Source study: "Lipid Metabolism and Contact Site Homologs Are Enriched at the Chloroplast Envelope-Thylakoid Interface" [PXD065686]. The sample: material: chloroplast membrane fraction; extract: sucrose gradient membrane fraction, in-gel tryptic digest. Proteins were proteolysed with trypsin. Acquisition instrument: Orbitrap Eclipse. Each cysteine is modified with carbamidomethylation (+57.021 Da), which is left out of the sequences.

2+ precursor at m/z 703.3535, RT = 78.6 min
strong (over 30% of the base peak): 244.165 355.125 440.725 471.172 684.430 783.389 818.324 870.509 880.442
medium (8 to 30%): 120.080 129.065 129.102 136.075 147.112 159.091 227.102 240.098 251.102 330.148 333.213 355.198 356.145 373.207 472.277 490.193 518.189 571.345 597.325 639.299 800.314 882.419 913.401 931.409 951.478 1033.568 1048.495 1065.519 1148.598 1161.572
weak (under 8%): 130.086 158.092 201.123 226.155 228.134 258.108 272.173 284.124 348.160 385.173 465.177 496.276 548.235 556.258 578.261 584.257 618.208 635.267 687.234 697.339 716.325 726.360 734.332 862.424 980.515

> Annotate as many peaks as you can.
| m/z | ion |
|---|---|
| 147.112 | y1 |
| 244.165 | y2 |
| 373.207 | y3 |
| 472.277 | y4 |
| 571.345 | y5 |
| 684.430 | y6 |
| 870.509 | y7 |
| 1033.568 | y8 |
| 1148.598 | y9 |
| 258.108 | b2 |
| 129.102 | y1-H2O |
| 130.086 | y1-NH3 |
| 226.155 | y2-H2O |
| 355.198 | y3-H2O |
| 240.098 | b2-H2O |
| 355.125 | b3-H2O |
| 518.189 | b4-H2O |
| 465.177 | internal DYW |
| 578.261 | internal DYWL |
| 136.075 | immonium Y |
| 159.091 | immonium W |

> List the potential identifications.
EQDYWLVVEPK
How sure: almost certain
Likely co-fragmented peptide: ISM(ox)PEEDLLNAPGETYSVK (3+, m/z 703.67): b2 201.123, y3 333.213, b3 348.160, y4 496.276, y5 597.325, y7 783.389, b7 818.324, y8 880.442, b8 931.409, y9 951.478, y10 1065.519